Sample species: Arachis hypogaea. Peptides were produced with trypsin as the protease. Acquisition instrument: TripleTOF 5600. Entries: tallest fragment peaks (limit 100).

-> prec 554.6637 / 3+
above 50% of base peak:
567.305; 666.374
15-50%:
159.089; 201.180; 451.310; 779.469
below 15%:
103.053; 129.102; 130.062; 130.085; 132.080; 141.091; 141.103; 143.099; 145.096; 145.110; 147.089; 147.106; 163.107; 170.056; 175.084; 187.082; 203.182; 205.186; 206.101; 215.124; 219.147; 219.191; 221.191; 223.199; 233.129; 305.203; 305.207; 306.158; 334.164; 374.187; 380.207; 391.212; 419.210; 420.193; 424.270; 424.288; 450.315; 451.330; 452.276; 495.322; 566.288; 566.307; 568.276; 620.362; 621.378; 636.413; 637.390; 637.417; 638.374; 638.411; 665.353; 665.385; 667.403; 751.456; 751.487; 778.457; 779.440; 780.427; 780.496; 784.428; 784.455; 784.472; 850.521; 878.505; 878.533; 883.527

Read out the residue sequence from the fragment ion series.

The precursor ion (m/z 554.6637, charge 3+) has a neutral mass of 1660.969 Da.

y ions in order from the C-terminus, measured from water plus a proton (19.018):
y1 451.310: +432.292 = K(+304.21)
y2 637.390: +186.080 = W
y3 784.472: +147.082 = F
y4 883.527: +99.055 = V
Final y -> MH+: 778.45 = a gap that this step does not resolve

Reading from the N-terminal end, the b series starts at a proton (1.007):
b1 452.276: +451.269 = F with the terminal +304.21
b2 567.305: +115.029 = D
b3 666.374: +99.069 = V
b4 779.469: +113.095 = L/I
b5 878.533: +99.064 = V
Interval from the last b ion to the full peptide (MH+ less H2O): 765.43 = a gap that this step does not resolve

The peptide in the match is (itraq8)-FDVLVFWK(itraq8), at 1660.980 Da by calculation. Telling L from I takes more than these masses.

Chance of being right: 99%
Peak identities:
y1: 451.310
y2: 637.390
y3: 784.472
y4: 883.527
b1: 452.276
b2: 567.305
b3: 666.374
b4: 779.469
b5: 878.533
y2-NH3: 620.362
a1: 424.288
a3: 638.374
immonium W: 159.089